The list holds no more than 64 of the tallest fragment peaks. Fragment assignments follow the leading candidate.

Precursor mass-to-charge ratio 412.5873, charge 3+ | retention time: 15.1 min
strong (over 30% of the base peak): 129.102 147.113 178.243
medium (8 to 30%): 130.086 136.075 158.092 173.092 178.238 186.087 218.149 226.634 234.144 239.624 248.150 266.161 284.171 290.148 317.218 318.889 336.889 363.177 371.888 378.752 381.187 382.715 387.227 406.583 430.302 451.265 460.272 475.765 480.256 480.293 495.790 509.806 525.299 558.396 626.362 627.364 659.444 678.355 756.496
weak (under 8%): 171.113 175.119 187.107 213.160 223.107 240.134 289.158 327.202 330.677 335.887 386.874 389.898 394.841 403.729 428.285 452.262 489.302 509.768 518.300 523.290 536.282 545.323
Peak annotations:
147.113  y1 +K
218.149  y2 +A
317.218  y3 +V
430.302  y4 +L
558.396  y5 +K
659.444  y6 +T
756.496  y7 +P
378.752  y7(2+)
428.285  y8(2+) +V
266.161  b2 +HK
381.187  b3 +D
480.256  b4 +V
289.158  b5(2+) +P
678.355  b6 +T
403.729  b7(2+) +K
460.272  b8(2+) +L
509.806  b9(2+) +V
545.323  b10(2+) +A
129.102  y1-H2O
130.086  y1-NH3
248.150  b2-H2O
363.177  b3-H2O
330.677  b6-H2O(2+)
451.265  b8-H2O(2+)
452.262  a4
406.583  prec-H2O(3+)
171.113  internal-VA
213.160  internal-LV
327.202  internal-PTK
Top candidate: HKDVPTKLVAK
Estimated confidence: 0.99
Not ruled out: none in contention
Molecular formula: C56H98N16O15; Precursor mass error: +0.3 ppm; Matched intensity: 55%; Bonds covered: 9 of 10; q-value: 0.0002; Protein: Phytanoyl-CoA hydroxylase-interacting protein-like (PHYHIPL, Q96FC7); Residues: 100-110; Taxon: Homo sapiens

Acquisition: The sample material stems from Homo sapiens. Recorded for this sample: material: post mortem brain cortex. The protease used was trypsin. Instrument: Orbitrap Fusion Lumos; fragmentation: HCD.